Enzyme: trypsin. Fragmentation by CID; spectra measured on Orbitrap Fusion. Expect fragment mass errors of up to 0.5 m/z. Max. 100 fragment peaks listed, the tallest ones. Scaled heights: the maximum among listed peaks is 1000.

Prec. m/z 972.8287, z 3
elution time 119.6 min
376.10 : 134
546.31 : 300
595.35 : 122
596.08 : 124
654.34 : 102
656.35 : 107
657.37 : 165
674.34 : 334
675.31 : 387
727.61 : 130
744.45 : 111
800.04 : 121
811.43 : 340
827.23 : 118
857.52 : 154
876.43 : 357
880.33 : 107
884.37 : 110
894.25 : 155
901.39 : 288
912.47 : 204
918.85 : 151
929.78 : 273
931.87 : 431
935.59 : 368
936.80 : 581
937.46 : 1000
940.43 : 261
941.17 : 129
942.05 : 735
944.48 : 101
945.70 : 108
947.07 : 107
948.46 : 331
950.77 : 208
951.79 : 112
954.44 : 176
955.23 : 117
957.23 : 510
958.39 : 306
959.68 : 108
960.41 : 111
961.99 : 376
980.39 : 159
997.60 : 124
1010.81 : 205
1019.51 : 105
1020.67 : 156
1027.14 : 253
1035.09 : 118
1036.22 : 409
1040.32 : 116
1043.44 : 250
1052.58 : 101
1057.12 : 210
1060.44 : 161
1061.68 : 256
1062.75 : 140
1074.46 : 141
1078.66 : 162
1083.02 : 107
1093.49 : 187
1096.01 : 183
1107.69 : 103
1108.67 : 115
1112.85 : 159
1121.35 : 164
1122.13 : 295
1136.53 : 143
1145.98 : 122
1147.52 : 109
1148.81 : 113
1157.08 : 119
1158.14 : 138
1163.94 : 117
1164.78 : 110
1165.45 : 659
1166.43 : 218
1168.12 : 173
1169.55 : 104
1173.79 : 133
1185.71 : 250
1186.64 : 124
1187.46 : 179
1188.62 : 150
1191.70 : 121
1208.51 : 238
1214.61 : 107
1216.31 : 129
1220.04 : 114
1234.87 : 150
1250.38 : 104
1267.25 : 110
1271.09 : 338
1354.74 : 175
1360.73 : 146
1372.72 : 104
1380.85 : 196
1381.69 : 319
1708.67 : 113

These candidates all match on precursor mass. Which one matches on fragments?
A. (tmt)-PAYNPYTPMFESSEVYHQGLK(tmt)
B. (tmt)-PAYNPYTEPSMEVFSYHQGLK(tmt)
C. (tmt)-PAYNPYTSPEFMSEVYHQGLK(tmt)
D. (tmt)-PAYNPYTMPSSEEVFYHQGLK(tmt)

Answer: B, (tmt)-PAYNPYTEPSMEVFSYHQGLK(tmt). Matched b and y ions: 14 for A, 19 for B, 13 for C and 14 for D.

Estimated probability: 0.99
Marked peaks:
m/z 1165.45: b8+
m/z 1036.22: b7+
m/z 675.31: b4+ or b10++
m/z 935.59: b6+
m/z 876.43: y13++
m/z 811.43: y5+
m/z 1271.09: b20++
m/z 674.34: y4+
m/z 546.31: y3+
m/z 1061.68: y7+
m/z 1208.51: y8+
m/z 1166.43: b8+ iso1
m/z 657.37: y4-NH3+ or b4-H2O+
m/z 1062.75: y7+ iso1
m/z 376.10: y1+
m/z 941.17: y14++
m/z 1708.67: b13+
m/z 1147.52: b8-H2O+
m/z 1214.61: b19++
m/z 656.35: y4-H2O+
m/z 1019.51: b7-NH3+
m/z 654.34: y9++